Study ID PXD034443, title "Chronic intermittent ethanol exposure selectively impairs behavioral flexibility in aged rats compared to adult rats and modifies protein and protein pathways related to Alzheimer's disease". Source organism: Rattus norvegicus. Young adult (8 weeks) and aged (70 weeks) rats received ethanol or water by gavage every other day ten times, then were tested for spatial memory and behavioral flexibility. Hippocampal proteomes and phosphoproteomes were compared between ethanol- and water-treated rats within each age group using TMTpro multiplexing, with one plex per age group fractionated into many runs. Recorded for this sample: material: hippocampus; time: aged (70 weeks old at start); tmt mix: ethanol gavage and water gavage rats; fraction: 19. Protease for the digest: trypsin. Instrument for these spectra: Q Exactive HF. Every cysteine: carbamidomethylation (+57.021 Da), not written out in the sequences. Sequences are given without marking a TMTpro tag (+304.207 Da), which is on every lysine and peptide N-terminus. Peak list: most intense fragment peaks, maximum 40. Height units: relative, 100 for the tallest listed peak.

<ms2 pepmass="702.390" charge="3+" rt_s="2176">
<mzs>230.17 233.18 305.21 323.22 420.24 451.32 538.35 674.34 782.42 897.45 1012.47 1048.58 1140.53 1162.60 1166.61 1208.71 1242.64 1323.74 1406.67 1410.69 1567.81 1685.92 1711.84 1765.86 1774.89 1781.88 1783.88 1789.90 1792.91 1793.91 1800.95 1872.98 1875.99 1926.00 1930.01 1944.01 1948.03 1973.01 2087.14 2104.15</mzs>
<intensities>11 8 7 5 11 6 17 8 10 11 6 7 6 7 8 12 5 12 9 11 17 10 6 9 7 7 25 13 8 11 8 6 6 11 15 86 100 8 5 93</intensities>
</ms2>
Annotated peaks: y1+ 451.32, y2+ 538.35, y4+ 782.42, y5+ 897.45, y6+ 1012.47, y7+ 1140.53, y9+ 1685.92, b1+ 420.24, b5+ 1208.71, b6+ 1323.74, b8+ 1567.81, cleaved tag 305.21
Candidates:
1. DLKQDDEDSK | 0.99
PTMs: only the fixed ones; Intensity explained: 20%; Bonds covered: 7 of 9; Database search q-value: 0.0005; Source protein: Pumilio RNA-binding family member 2 (Pum2, A0A0G2K8F9); Location: 145-154; Residues whose order the peaks leave open: L2-K3, E7-D8